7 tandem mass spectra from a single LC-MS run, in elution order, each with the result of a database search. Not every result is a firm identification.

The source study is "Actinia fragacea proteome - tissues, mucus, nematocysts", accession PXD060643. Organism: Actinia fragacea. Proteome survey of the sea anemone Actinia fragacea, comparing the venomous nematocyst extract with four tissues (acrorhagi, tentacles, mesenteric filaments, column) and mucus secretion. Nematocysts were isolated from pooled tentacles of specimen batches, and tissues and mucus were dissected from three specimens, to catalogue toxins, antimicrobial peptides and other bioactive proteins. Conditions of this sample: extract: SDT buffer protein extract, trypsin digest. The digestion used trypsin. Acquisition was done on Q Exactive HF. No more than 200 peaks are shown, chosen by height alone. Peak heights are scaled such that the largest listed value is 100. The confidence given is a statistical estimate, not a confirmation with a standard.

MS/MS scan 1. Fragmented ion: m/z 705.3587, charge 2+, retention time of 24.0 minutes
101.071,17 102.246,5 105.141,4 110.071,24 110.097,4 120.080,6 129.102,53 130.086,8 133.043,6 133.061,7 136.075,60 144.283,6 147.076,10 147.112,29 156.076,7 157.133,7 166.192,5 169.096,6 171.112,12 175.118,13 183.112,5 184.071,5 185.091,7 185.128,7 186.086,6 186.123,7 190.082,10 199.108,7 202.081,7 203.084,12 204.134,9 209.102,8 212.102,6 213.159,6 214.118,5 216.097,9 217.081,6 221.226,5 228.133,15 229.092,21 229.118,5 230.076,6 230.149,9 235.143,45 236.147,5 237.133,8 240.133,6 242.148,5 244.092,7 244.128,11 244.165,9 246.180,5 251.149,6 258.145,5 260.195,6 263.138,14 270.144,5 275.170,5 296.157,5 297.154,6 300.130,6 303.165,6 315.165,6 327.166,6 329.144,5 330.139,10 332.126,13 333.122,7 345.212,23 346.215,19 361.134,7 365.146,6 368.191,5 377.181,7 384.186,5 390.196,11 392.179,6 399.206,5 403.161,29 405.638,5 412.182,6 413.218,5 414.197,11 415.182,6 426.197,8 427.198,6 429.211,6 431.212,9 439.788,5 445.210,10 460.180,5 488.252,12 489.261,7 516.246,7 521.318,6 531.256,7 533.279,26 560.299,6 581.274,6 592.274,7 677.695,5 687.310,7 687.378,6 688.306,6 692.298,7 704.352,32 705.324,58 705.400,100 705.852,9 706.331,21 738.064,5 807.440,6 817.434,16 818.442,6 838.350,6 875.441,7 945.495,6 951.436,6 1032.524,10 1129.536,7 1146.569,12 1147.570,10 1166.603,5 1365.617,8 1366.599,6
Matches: {"YVNSQIGSAVNEK isolated at M+1": "high, 99%"}
Calculated monoisotopic mass: 1407.6994 Da
Share of listed intensity explained: 28%
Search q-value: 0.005
Fragment annotation: imm Q (101.071), y1-18 (129.102), y1-17 (130.086), imm Y (136.075), y1 (147.112), int GSA (216.097), a2 (235.143), a2+i (236.147), y2-18 (258.145), b2 (263.138), y6-18^2 (315.165), int NSQ (330.139), b3 (377.181), y3 (390.196), int AVNE (414.197), int VNSQ (429.211), y5 (560.299), b5 (592.274), y8 (817.434), y8+i (818.442), y9 (945.495), y10 (1032.524), y11-17 (1129.536), y11 (1146.569), y11+i (1147.570)

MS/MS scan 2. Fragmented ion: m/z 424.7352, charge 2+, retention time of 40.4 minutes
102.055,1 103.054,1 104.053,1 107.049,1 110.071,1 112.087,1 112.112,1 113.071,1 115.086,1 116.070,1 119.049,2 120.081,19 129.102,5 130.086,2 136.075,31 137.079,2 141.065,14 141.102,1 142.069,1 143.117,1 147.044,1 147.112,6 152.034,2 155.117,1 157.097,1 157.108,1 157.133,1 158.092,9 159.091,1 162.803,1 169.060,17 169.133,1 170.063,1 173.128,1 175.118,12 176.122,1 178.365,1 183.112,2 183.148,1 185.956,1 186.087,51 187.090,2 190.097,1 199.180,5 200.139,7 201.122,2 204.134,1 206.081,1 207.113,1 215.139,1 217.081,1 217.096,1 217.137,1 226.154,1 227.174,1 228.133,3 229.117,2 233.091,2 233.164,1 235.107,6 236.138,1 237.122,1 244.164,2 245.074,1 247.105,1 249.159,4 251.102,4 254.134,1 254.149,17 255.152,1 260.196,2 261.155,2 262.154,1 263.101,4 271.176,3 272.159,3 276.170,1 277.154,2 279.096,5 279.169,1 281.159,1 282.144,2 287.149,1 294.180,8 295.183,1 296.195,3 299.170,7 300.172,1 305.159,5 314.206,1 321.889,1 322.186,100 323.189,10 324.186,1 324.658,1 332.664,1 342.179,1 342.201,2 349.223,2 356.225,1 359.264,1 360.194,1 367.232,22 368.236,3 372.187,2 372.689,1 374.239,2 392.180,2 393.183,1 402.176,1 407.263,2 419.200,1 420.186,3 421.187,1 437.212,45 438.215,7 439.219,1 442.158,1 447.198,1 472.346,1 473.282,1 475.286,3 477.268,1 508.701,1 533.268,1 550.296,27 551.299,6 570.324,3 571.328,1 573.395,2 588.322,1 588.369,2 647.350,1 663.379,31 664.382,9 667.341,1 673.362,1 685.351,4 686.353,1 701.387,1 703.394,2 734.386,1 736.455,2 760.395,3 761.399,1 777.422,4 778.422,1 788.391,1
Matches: {"ANLIDFR": "high, 99%"}
Calculated monoisotopic mass: 847.4552 Da
Share of listed intensity explained: 65%
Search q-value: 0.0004
Termini: one end was not made by the enzyme
Fragment annotation: imm R-17 (112.087), imm F (120.081), y1-18 (157.108), a2 (158.092), b2-17 (169.060), b2-17+i (170.063), y1 (175.118), y1+i (176.122), b2 (186.087), b2+i (187.090), int LI-28 (199.180), int NL-28 (200.139), int ID-28 (201.122), int LI (227.174), int NL (228.133), int ID (229.117), int DF-28 (235.107), int DF (263.101), a3 (271.176), b3-18 (281.159), b3-17 (282.144), b3 (299.170), b3+i (300.172), y2-17 (305.159), y2 (322.186), y2+i (323.189), int LID (342.201), y3-18 (419.200), y3-17 (420.186), y3-17+i (421.187), y3 (437.212), y3+i (438.215), y3+2i (439.219), y4-17 (533.268), y4 (550.296), y4+i (551.299), y5 (663.379), y5+i (664.382), y6-17 (760.395), y6-17+i (761.399), y6 (777.422), y6+i (778.422)

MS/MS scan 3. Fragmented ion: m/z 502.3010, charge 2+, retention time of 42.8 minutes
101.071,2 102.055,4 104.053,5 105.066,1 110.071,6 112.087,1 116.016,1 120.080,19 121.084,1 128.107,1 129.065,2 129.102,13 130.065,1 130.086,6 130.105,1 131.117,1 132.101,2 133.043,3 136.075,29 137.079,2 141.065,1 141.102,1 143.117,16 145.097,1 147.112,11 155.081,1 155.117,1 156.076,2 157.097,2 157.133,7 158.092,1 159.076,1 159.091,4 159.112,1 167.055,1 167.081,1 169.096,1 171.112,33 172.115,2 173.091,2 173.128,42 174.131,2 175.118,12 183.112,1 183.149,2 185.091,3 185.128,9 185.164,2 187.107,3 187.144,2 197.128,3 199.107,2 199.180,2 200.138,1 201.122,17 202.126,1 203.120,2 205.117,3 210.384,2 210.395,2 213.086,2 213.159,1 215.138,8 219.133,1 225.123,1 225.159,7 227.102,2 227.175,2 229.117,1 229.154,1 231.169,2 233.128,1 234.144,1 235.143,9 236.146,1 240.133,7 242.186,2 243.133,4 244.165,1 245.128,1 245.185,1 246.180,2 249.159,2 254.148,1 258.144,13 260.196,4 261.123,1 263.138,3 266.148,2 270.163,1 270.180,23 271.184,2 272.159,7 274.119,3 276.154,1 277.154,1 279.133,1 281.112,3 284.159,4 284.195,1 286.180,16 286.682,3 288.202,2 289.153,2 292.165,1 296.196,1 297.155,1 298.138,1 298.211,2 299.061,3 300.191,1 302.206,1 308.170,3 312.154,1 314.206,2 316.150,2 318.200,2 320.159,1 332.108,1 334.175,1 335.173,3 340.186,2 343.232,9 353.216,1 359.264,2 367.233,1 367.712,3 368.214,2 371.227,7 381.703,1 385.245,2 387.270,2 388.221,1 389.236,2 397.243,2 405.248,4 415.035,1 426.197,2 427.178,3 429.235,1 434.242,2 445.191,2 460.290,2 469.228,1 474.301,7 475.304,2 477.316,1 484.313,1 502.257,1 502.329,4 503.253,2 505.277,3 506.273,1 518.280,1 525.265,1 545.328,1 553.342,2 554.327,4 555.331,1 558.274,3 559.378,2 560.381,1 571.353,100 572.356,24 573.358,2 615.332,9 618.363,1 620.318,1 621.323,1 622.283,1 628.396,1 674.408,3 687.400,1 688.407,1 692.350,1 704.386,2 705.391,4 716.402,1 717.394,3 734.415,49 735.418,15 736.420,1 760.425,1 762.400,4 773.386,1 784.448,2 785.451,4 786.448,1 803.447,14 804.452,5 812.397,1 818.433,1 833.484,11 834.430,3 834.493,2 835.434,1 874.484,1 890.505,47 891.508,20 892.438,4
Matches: {"IGVYPSVLR": "high, 99%"}
Calculated monoisotopic mass: 1002.5862 Da
Share of listed intensity explained: 53%
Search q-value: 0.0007
Termini: one end was not made by the enzyme
Fragment annotation: imm R-17 (112.087), int GV-28 (129.102), int GV-28+i (130.105), imm Y (136.075), imm Y+i (137.079), a2 (143.117), int GV (157.097), y1-17 (158.092), int SV-28 (159.112), int PS-18 (167.081), int SV-18 (169.096), b2 (171.112), b2+i (172.115), y1 (175.118), int PS (185.091), int VL-28 (185.164), int SV (187.107), int VL (213.159), int YP-28 (233.128), int VY-28 (235.143), int VY-28+i (236.146), a3 (242.186), int YP (261.123), int VY (263.138), int PSV-18 (266.148), b3 (270.180), b3+i (271.184), int PSV (284.159), y5^2 (286.180), y5^2+i (286.682), y2 (288.202), int SVL (300.191), int GVY (320.159), y6^2 (367.712), y6^2+i (368.214), y3 (387.270), int PSVL (397.243), y4 (474.301), y4+i (475.304), y5-18 (553.342), y5-17 (554.327), y5-17+i (555.331), y5 (571.353), y5+i (572.356), y5+2i (573.358), y6-17 (717.394), y6 (734.415), y6+i (735.418), y6+2i (736.420), y7 (833.484), y7+i (834.493), y8 (890.505), y8+i (891.508)

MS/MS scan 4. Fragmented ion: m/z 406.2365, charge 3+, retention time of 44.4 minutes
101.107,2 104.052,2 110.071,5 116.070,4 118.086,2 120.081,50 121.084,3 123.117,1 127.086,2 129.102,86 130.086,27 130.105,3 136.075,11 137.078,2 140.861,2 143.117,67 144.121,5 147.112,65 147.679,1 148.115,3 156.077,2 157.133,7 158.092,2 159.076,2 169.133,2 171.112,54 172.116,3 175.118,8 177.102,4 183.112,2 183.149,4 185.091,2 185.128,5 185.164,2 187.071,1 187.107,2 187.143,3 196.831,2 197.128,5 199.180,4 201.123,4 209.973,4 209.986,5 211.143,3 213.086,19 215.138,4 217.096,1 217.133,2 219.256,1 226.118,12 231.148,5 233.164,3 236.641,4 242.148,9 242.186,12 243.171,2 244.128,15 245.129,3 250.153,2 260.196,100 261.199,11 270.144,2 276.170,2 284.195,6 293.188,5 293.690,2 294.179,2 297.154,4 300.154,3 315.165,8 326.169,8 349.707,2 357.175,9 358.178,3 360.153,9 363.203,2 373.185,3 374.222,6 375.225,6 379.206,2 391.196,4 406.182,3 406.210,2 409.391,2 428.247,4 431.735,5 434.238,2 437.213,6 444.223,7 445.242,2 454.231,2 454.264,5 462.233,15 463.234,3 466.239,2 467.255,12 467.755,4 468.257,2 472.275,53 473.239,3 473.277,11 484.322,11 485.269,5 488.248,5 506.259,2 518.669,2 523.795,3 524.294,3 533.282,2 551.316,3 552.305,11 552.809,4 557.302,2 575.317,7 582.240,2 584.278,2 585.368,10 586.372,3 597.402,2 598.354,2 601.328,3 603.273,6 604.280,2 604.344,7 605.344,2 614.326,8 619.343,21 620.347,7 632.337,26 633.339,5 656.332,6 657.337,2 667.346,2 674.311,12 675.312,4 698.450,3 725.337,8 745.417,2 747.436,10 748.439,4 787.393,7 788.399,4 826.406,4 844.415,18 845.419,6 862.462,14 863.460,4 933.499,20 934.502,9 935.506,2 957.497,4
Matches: {"LGLADKFPDIK": "high, 99%"}
Calculated monoisotopic mass: 1215.6863 Da
Share of listed intensity explained: 71%
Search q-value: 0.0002
Termini: one end was not made by the enzyme
Fragment annotation: imm K (101.107), imm F (120.081), imm F+i (121.084), y1-18 (129.102), y1-17 (130.086), y1-18+i (130.105), a2 (143.117), a2+i (144.121), y1 (147.112), y1+i (148.115), int LA-28 (157.133), int AD-28 (159.076), b2 (171.112), b2+i (172.116), int PD-28 (185.091), int LA (185.128), int AD (187.071), int PD (213.086), int FP-28 (217.133), y4^2 (236.641), int GLA (242.148), y2-18 (242.186), y2-17 (243.171), int DK (244.128), int FP (245.129), y2 (260.196), y2+i (261.199), int KF (276.170), b3 (284.195), int LAD (300.154), int ADK (315.165), int PDI (326.169), int GLAD (357.175), int GLAD+i (358.178), int FPD (360.153), y6^2 (374.222), y3 (375.225), int DKF (391.196), int LADK (428.247), y7^2 (431.735), y4-18 (454.264), int ADKF (462.233), int ADKF+i (463.234), y8^2 (467.255), y8^2+i (467.755), y8^2+2i (468.257), y4 (472.275), int FPDI (473.239), y4+i (473.277), int DKFP (488.248), y9^2 (523.795), y9^2+i (524.294), y10^2 (552.305), y10^2+i (552.809), b6 (598.354), y5-18 (601.328), y5 (619.343), y5+i (620.347), b7 (745.417), y6 (747.436), y6+i (748.439), y7 (862.462), y7+i (863.460), y8 (933.499), y8+i (934.502), y8+2i (935.506), b9 (957.497)

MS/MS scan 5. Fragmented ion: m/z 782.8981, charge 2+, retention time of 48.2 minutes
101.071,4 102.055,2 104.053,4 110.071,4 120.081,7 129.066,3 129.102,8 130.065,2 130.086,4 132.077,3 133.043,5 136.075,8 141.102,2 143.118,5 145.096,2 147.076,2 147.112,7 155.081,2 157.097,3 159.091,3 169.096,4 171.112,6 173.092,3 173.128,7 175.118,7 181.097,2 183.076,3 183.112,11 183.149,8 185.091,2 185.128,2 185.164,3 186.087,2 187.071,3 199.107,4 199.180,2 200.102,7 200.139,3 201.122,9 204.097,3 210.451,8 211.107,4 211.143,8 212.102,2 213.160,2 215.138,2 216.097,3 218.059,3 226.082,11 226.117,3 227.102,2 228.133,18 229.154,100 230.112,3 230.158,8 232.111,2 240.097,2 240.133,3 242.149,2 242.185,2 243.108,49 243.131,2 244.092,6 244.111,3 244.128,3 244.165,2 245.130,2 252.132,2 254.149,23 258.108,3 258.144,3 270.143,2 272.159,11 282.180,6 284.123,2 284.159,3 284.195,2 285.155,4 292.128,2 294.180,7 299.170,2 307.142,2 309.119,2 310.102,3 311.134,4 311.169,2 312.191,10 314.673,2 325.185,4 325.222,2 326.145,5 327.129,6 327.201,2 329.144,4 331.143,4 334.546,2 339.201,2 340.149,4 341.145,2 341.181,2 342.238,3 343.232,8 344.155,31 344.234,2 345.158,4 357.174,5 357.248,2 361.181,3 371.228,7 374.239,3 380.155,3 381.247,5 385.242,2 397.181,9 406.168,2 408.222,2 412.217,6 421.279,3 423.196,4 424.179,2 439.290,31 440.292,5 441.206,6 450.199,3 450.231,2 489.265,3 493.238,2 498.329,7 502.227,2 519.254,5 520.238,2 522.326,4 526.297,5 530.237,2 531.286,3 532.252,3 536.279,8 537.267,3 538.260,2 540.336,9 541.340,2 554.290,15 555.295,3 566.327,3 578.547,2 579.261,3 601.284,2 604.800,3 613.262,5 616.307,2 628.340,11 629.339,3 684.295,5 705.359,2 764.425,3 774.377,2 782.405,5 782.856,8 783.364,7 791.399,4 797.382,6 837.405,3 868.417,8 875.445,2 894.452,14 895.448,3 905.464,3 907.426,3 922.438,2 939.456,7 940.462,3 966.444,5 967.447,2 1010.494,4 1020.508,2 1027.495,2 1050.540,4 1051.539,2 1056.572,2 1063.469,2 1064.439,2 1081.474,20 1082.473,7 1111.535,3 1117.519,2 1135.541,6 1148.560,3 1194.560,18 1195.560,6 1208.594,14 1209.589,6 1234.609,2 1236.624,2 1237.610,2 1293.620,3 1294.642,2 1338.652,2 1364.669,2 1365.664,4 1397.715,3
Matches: {"VTAVIDENSFDNIK": "high, 99%"}
Calculated monoisotopic mass: 1563.7781 Da
Share of listed intensity explained: 18%
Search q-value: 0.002
Termini: one end was not made by the enzyme
Fragment annotation: imm E (102.055), imm F (120.081), y1-18 (129.102), y1-17 (130.086), y1 (147.112), a2 (173.128), b2-18 (183.112), b2 (201.122), y2-18 (242.185), a3 (244.165), b3-18 (254.149), b3 (272.159), a4 (343.232), a4+i (344.234), b4 (371.228), y3 (374.239), y4 (489.265), y6-18 (705.359), p-17^2 (774.377), y7 (837.405), y8 (966.444), y8+i (967.447), y9-18 (1063.469), y9-17 (1064.439), y9 (1081.474), y9+i (1082.473), y10 (1194.560), y10+i (1195.560), y11 (1293.620), y12 (1364.669)

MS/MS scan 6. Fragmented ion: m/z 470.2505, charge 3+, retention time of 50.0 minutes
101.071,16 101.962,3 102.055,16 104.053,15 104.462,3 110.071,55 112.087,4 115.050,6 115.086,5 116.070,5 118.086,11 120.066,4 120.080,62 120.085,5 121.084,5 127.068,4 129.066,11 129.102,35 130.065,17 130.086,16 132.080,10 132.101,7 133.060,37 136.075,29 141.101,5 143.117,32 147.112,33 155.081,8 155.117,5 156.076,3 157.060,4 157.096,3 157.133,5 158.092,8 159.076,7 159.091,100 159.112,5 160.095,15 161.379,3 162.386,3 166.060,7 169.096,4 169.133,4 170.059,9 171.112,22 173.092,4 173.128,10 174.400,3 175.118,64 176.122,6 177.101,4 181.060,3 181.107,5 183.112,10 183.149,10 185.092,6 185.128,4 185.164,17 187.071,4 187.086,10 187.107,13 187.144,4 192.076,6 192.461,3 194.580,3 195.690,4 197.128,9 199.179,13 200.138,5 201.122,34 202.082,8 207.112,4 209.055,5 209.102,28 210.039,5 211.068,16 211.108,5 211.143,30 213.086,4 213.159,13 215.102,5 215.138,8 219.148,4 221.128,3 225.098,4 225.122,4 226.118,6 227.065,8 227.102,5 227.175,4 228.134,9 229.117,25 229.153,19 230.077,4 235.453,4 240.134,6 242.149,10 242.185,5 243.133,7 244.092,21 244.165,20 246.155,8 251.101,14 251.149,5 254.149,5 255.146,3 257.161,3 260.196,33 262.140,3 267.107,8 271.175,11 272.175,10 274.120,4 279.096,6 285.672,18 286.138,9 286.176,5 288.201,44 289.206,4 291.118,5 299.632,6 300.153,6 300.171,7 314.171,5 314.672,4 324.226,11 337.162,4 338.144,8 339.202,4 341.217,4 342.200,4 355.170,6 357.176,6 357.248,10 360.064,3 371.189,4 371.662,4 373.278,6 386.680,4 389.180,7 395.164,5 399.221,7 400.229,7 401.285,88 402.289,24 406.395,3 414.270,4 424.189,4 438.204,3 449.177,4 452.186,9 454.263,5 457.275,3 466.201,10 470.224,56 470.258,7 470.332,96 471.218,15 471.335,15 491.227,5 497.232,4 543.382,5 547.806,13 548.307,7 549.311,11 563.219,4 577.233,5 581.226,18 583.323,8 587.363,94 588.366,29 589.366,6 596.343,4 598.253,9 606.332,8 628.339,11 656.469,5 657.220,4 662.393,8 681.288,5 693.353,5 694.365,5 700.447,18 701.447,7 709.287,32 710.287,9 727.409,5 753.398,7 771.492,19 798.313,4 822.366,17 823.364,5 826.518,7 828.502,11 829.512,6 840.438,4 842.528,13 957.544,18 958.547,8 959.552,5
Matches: {"DQAHEQLWLLR": "high, 99%"}
Calculated monoisotopic mass: 1407.7259 Da
Share of listed intensity explained: 37%
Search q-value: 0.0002
Termini: one end was not made by the enzyme
Fragment annotation: imm Q (101.071), imm E (102.055), imm H (110.071), imm R-17 (112.087), y1-17 (158.092), imm W (159.091), imm W+i (160.095), y1 (175.118), y1+i (176.122), b2-17 (227.065), b2 (244.092), y2-17 (271.175), y4-17^2 (285.672), y4-17^2+i (286.176), y2 (288.201), y2+i (289.206), b5^2 (291.118), int QAH (337.162), int AHE (338.144), int EQL (371.189), int HEQ (395.164), y3 (401.285), y3+i (402.289), a4 (424.189), b4 (452.186), int QAHE (466.201), y8^2 (547.806), y8^2+i (548.307), b5-18 (563.219), b5 (581.226), y9^2 (583.323), y4 (587.363), y4+i (588.366), y4+2i (589.366), a6 (681.288), y5 (700.447), y5+i (701.447), b6 (709.287), b6+i (710.287), b7 (822.366), b7+i (823.364), y6 (828.502), y6+i (829.512), y7 (957.544), y7+i (958.547), y7+2i (959.552)

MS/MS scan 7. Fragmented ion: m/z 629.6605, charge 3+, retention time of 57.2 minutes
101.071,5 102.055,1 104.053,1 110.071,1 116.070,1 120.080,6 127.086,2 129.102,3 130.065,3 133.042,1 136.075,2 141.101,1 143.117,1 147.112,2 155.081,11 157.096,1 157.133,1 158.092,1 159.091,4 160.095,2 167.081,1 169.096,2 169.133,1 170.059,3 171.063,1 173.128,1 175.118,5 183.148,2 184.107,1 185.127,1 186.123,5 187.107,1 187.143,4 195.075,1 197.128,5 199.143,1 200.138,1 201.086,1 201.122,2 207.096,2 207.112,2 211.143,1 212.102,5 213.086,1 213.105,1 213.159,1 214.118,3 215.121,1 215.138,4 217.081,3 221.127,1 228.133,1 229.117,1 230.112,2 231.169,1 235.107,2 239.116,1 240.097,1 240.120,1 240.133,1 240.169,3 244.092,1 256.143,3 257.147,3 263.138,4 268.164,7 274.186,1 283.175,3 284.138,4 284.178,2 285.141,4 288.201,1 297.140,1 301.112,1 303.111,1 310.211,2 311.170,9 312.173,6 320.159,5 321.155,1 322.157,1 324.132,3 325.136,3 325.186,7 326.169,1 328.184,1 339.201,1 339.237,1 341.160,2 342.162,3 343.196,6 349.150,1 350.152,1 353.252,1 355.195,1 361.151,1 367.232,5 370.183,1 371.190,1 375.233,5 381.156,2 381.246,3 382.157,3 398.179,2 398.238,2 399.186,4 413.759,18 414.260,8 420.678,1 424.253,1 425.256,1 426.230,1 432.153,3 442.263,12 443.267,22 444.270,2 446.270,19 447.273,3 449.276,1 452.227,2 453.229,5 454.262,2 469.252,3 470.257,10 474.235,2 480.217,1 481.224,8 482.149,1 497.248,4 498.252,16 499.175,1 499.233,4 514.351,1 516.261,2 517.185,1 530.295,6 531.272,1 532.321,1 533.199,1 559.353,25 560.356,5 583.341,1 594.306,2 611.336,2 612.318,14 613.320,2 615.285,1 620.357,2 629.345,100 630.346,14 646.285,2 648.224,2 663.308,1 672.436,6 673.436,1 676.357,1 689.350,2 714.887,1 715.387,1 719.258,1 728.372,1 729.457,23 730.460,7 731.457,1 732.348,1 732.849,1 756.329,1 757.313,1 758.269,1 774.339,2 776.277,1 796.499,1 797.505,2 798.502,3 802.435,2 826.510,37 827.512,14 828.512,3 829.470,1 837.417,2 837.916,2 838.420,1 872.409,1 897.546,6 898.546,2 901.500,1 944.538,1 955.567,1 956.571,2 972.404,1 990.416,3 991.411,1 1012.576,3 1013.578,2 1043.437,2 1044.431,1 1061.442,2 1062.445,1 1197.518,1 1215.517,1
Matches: no confident match